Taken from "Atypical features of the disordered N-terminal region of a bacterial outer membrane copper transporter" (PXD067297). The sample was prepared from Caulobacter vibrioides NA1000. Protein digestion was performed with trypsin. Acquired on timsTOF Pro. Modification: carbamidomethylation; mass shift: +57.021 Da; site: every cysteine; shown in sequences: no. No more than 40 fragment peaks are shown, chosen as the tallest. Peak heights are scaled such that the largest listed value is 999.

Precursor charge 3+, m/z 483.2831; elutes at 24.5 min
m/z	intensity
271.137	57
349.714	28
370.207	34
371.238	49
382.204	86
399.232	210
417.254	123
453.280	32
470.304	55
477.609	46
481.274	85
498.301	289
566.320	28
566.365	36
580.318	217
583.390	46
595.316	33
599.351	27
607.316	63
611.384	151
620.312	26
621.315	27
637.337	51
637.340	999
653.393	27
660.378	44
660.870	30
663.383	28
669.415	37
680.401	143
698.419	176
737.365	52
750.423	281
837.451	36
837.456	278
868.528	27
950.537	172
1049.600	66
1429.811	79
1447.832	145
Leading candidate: KGNVVLSLGYNKR (confident)
Modified residues: none; Elemental formula: C64H110N20O18; Error: -2.2 ppm; Cleavages seen: 8 of 12; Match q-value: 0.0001; Protein match: TonB-dependent receptor (CCNA_02910, A0A0H3CBS1); Protein's organism: Caulobacter vibrioides; Measured neutral mass: 1446.827 Da; Order not fixed by the main ion series: G2-V4, N11-R13
Fragment annotation:
271.137	57	int(GNV)
349.714	28	b7(2+)
370.207	34	int(GNVV)
371.238	49	a4
382.204	86	b4-NH3
399.232	210	b4
417.254	123	y3
453.280	32	unassigned
470.304	55	a5
477.609	46	precursor-NH3(3+)
481.274	85	b5-NH3
498.301	289	b5
566.320	28	y10-NH3(2+)
566.365	36	unassigned
580.318	217	y4
583.390	46	a6
595.316	33	unassigned
599.351	27	unassigned
607.316	63	unassigned
611.384	151	b6
620.312	26	y5-NH3
621.315	27	unassigned
637.337	51	unassigned
637.340	999	y5
653.393	27	unassigned
660.378	44	y12(2+)
660.870	30	unassigned
663.383	28	unassigned
669.415	37	unassigned
680.401	143	b7-H2O
698.419	176	b7
737.365	52	unassigned
750.423	281	y6
837.451	36	unassigned
837.456	278	y7
868.528	27	b9
950.537	172	y8
1049.600	66	y9
1429.811	79	unassigned
1447.832	145	precursor